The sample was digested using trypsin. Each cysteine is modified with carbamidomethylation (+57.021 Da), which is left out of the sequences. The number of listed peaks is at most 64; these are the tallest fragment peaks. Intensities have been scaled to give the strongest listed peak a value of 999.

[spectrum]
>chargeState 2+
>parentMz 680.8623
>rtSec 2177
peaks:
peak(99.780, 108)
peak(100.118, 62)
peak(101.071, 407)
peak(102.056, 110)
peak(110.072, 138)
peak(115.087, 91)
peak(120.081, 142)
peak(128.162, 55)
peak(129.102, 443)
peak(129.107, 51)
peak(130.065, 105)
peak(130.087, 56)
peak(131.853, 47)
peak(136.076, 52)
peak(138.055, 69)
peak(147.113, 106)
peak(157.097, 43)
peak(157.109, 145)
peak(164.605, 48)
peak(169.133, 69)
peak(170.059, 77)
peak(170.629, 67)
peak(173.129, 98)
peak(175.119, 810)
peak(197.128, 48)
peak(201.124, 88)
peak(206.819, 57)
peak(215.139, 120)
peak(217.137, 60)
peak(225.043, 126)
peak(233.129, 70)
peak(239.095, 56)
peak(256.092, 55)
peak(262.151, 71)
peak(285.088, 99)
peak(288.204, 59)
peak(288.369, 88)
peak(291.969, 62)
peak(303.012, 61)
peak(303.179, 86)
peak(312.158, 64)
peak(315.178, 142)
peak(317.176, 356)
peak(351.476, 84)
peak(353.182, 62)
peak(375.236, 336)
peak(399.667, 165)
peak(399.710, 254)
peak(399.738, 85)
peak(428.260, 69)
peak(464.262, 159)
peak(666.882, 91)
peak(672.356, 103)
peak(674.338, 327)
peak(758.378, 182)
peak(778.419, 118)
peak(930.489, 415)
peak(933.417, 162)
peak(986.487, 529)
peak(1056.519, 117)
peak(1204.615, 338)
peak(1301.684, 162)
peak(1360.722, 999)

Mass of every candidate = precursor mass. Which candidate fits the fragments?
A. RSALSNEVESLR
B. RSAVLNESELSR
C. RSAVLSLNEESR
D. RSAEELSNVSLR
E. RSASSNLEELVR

Choice A, RSALSNEVESLR.

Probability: 0.99
Peak labels:
ion	m/z
E immonium	102.056
y1-H2O	157.109
y1	175.119
y2	288.204
b3	315.178
y3	375.236
b4	428.260
p-NH3++	672.356
b7	758.378
b9	986.487
y11	1204.615
p	1360.722